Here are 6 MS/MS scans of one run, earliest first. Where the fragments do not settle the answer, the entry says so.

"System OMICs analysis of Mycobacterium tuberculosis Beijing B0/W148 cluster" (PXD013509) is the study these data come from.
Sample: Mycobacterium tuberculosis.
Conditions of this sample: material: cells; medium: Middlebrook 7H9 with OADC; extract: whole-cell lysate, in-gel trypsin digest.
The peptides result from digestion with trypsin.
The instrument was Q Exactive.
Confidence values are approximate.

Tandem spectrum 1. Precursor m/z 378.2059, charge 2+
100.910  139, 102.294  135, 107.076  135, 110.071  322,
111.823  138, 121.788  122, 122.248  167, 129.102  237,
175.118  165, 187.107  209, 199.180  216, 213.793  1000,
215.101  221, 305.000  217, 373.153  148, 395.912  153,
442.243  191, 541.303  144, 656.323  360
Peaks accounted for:
110.071: imm(H)
129.102: y1-H2O
187.107: a2
215.101: b2
442.243: y4
541.303: y5
Hits:
  VDVSAHK: 0.90
Modifications: none
Molecular formula: C32H54N10O11
Source protein: Large ribosomal subunit protein uL15 (rplO, P9WHD7)
Taxon: Mycobacterium tuberculosis
Stretches of unproven order: V1-D2, S4-K7

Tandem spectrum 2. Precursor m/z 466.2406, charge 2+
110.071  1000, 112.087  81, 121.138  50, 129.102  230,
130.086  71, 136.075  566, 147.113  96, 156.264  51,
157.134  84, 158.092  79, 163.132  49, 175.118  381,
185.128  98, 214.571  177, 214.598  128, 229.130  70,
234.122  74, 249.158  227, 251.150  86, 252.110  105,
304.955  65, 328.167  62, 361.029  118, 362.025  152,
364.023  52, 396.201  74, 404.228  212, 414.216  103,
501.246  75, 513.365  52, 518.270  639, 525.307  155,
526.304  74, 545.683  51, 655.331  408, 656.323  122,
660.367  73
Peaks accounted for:
110.071: imm(H)
112.087: imm(R-NH3)
136.075: imm(Y)
158.092: y1-NH3
175.118: y1
229.130: y2-NH3
249.158: a2
251.150: int LH
252.110: int HN
328.167: y6++
396.201: b3-H2O
404.228: y4
414.216: b3
501.246: y5-NH3
518.270: y5
655.331: y6
Hits:
  YLHNSAAR: 0.99
Modifications: none
Molecular formula: C40H62N14O12
Source protein: Decaprenylphosphoryl-2-keto-beta-D-erythro-pentose reductase (dprE2, P9WGS9)
Taxon: Mycobacterium tuberculosis
Stretches of unproven order: Y1-L2, S5-A7

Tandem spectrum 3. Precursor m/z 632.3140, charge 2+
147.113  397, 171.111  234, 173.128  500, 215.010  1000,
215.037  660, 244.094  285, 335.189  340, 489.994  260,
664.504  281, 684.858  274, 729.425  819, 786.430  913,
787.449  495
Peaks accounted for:
147.113: y1
244.094: b3
335.189: y3
729.425: y7
786.430: y8
Hits:
  GADSFGPPSISTK: 0.90
Modifications: none
Molecular formula: C55H86N14O20
Source protein: Transketolase (tkt, P9WG25)
Taxon: Mycobacterium tuberculosis
Stretches of unproven order: G1-D3, S4-F5, P7-I10, S11-T12

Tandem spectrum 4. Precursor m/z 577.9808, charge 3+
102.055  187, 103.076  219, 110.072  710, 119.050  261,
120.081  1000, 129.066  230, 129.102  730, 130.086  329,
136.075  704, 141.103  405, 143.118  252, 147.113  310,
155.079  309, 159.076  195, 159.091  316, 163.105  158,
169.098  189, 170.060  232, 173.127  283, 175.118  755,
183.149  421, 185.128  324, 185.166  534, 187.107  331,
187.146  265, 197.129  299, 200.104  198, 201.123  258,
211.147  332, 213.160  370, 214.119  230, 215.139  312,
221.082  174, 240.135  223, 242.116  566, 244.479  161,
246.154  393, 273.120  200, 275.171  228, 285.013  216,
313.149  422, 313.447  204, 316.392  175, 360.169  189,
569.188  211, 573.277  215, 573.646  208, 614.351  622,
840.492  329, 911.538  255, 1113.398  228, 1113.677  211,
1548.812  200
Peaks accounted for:
102.055: imm(E)
129.102: y1-H2O
130.086: y1-NH3
136.075: imm(Y)
147.113: y1
159.076: b2
187.107: y2-NH3
273.120: b3
275.171: y3
614.351: y6
Hits:
  TGNLVYTAGQLPLEAGK: 0.90
Modifications: none
Molecular formula: C77H126N20O25
Stretches of unproven order: T1-G2, L4-L11, P12-E14, A15-G16

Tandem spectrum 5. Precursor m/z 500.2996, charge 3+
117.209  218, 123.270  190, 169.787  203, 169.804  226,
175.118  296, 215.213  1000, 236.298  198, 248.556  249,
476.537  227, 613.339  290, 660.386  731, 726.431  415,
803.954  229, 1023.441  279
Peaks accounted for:
175.118: y1
613.339: b6
660.386: y6
726.431: b7
Hits:
  LRGGQTLIGFLAPR: 0.90
Modifications: none
Molecular formula: C68H115N21O17
Source protein: NAD(P) transhydrogenase subunit alpha part 1 (pntAa, A0A045IRA9)
Taxon: Mycobacterium tuberculosis
Stretches of unproven order: L1-T6, G9-P13

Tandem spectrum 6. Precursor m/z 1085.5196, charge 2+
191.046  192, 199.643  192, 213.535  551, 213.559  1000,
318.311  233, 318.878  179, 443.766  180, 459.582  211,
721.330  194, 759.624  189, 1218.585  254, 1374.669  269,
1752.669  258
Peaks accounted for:
1218.585: y11
1374.669: y13
Hits:
  DFYQELGVSSDASPEEIKR: 0.60
  other: 0.40